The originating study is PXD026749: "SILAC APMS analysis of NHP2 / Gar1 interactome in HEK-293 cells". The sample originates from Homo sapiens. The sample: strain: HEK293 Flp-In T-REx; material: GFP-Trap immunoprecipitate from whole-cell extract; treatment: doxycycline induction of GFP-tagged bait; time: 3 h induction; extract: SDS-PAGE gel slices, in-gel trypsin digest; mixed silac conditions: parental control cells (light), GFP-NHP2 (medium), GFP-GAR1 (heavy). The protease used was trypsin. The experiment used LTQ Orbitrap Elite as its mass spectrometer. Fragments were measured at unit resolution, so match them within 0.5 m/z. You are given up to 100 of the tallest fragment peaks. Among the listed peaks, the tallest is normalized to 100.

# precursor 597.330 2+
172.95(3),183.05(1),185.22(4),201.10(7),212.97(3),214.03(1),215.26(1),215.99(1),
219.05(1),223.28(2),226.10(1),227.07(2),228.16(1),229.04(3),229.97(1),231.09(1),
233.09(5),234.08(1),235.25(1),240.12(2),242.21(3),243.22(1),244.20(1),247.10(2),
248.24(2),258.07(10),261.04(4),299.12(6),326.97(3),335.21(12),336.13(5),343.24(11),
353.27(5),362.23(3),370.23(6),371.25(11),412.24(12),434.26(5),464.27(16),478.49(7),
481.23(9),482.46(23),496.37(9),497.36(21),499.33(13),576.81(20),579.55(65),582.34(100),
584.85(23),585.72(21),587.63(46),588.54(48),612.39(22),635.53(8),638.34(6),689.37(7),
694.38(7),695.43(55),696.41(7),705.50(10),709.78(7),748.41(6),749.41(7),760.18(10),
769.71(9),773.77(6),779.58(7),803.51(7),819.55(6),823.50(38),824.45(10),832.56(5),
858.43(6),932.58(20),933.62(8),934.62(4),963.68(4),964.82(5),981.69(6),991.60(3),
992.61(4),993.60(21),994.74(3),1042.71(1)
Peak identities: 185.22 y1, 370.23 y3, 582.34 y5, 695.43 y6, 823.50 y7, 412.24 y7++, 993.60 y9, 497.36 y9++, 201.10 b2, 258.07 b3, 371.25 b4, 499.33 b5, 612.39 b6, 240.12 b3-H2O, 481.23 b5-H2O, 991.60 b10-H2O, 992.61 b10-NH3, 343.24 a4, 588.54 precursor-H2O++, 696.41 y6 isotope, 994.74 y9 isotope
Interpretation: SLGLQLPDGQR[Label:13C(6)15N(4)]
Posterior probability: 0.99
Formula: C44[13C]6H86N12[15N]4O17 | Calculated monoisotopic mass: 1192.6440 Da | Intensity explained: 46% | Cleavages seen: 7 of 10 | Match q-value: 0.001